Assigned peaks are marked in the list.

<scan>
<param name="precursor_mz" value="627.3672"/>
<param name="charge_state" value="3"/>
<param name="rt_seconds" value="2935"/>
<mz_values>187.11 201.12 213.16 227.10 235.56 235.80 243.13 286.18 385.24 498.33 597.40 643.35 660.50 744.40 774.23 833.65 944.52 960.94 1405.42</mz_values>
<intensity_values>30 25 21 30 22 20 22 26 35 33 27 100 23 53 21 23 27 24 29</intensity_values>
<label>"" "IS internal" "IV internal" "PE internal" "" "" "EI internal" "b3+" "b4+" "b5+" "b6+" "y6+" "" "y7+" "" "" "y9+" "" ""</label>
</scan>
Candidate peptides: {"TAIVLVPEISLTPQTAAR": 0.90}
PTMs: none | Calculated mass: 1879.0779 Da | Precursor error: +1.0 ppm | Source protein: Replication restart protein PriA (priA, Q8KD67) | Protein positions: 325-342 | Organism: Chlorobaculum tepidum | Order not shown by the fragments: T1-I3, P7-I9, S10-L11, P13-R18

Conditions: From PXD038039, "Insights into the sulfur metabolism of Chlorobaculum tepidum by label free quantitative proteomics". Derived from Chlorobaculum tepidum TLS. Conditions of this sample: material: extracellular sulfur globules; time: 40 hours post incubation. Peptides were generated by digestion with trypsin. Fragmentation mode: HCD.